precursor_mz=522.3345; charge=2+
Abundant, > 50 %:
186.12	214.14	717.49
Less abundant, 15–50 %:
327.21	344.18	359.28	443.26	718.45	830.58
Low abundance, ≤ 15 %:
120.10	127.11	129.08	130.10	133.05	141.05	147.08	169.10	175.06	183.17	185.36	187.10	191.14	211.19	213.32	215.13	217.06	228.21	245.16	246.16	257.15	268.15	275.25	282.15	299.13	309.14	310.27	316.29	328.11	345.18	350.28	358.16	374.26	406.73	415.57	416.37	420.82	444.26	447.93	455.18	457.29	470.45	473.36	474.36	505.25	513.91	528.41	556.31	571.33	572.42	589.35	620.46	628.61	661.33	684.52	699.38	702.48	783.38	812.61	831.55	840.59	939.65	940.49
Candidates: {"NVIPFVVKK": "high"}
PTMs: none | Formula: C51H86N12O11 | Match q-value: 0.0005 | Protein match: Acetyl-coenzyme A carboxylase carboxyl transferase subunit beta (accD, A0A147J3F0) | Residues: 9-17 | Observed mass: 1042.654 Da | Order taken from the database: N1-V2
Peak annotations:
120.10: immonium F
129.08: y1-H2O
147.08: y1
186.12: a2
214.14: b2
275.25: y2
309.14: b3-H2O
310.27: b3-NH3
327.21: b3
359.28: y6²⁺
374.26: y3
415.57: y7²⁺
473.36: y4
474.36: y4 M+1
571.33: b5
572.42: b5 M+1
620.46: y5
717.49: y6
718.45: y6 M+1
830.58: y7
831.55: y7 M+1

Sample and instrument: Species listed for the study: Rhizobium sp. Leaf68 and Sphingomonas sp. Leaf257. Peptides were produced with trypsin as the protease. MS instrument: Orbitrap Fusion | fragmentation: HCD. Fragment masses are of low resolution, good to about 0.5 m/z.